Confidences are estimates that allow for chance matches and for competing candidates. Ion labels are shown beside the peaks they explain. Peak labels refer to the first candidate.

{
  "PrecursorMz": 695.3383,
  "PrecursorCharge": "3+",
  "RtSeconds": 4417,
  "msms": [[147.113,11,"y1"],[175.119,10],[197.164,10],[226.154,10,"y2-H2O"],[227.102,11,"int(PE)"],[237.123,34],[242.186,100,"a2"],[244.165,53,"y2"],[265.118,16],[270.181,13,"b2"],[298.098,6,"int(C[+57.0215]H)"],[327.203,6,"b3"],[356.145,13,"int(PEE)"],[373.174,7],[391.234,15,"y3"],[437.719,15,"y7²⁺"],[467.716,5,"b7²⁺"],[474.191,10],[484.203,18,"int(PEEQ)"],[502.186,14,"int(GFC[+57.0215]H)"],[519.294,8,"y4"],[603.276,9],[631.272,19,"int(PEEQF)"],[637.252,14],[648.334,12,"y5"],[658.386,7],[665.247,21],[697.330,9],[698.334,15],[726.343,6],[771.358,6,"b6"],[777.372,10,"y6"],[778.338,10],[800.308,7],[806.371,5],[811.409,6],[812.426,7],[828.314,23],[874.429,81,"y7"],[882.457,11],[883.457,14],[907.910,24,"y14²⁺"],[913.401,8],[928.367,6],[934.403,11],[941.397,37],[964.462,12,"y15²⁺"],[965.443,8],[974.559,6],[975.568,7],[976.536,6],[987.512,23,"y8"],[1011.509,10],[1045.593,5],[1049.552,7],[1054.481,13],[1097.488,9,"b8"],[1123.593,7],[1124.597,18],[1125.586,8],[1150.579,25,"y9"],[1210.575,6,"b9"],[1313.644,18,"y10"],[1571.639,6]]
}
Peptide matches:
#1 [+57.0215]-VLGFC[+57.0215]HYYLPEEQFPK | 0.80
Observed mass: 2082.993 Da

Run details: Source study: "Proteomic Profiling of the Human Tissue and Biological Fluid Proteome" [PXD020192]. The specimen is from Homo sapiens. Conditions of this sample: material: frontal cortex; clinical group: normal. The protease here was trypsin. Fragmentation was carried out by HCD, with Q Exactive HF as the instrument.